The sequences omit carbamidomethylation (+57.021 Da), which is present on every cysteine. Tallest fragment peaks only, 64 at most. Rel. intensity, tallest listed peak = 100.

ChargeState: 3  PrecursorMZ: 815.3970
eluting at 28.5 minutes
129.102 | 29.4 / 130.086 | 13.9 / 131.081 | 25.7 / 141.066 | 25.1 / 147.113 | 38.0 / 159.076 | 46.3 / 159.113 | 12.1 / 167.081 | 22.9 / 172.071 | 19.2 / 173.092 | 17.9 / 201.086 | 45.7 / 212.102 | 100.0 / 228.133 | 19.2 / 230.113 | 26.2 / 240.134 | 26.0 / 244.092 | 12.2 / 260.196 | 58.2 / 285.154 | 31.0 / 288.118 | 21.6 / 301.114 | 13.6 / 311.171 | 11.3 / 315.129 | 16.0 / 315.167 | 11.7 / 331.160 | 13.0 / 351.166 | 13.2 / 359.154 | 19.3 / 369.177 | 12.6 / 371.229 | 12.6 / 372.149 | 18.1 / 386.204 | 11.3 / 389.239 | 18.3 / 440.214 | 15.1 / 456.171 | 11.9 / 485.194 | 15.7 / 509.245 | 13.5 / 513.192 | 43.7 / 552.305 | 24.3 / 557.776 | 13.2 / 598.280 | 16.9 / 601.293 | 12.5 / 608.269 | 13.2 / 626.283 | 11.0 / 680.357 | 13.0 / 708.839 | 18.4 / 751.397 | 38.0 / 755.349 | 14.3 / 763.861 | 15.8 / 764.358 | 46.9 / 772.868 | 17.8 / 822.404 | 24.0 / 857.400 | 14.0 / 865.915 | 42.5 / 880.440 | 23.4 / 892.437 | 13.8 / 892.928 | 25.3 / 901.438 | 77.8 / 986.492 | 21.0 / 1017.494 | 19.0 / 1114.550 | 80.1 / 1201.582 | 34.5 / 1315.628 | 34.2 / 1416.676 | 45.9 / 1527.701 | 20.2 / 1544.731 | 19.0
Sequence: ASAENGIASVQTNSPHEAQYELK
Match probability: 65%
Next best: ASAENGIASVQTNSPHEAQYEIK 35%
Leucine and isoleucine cannot be told apart here.
Precursor neutral mass: 2443.169 Da
Peak labels (best match):
129.10: y(1)-H2O
130.09: y(1)-NH3
131.08: a(2)
141.07: b(2)-H2O
147.11: y(1)
159.08: b(2)
172.07: internal-NG
173.09: internal-AE-CO
201.09: internal-AE
212.10: b(3)-H2O
228.13: internal-VQ
230.11: b(3)
244.09: internal-EN
260.20: y(2)
285.15: internal-NGI
288.12: internal-SAE
301.11: internal-ENG
315.13: internal-AEN
315.17: internal-SVQ
331.16: a(4)
359.15: b(4)
371.23: y(3)-H2O
372.15: internal-AENG
386.20: internal-ASVQ
389.24: y(3)
456.17: b(5)-NH3
513.19: b(6)-NH3
552.31: y(4)
557.78: y(9) 2+
601.29: y(10) 2+
626.28: b(7)-NH3
680.36: y(5)
708.84: y(12) 2+
751.40: y(6)
763.86: y(13)-H2O 2+
764.36: y(13)-NH3 2+
772.87: y(13) 2+
822.40: y(14) 2+
857.40: y(15)-NH3 2+
865.92: y(15) 2+
880.44: y(7)
892.44: y(16)-H2O 2+
892.93: y(16)-NH3 2+
901.44: y(16) 2+
986.49: y(18) 2+
1017.49: y(8)
1114.55: y(9)
1201.58: y(10)
1315.63: y(11)
1416.68: y(12)
1527.70: y(13)-NH3
1544.73: y(13)

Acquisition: Digestion of the proteins employed trypsin. Fragmentation: HCD; instrument: Q Exactive.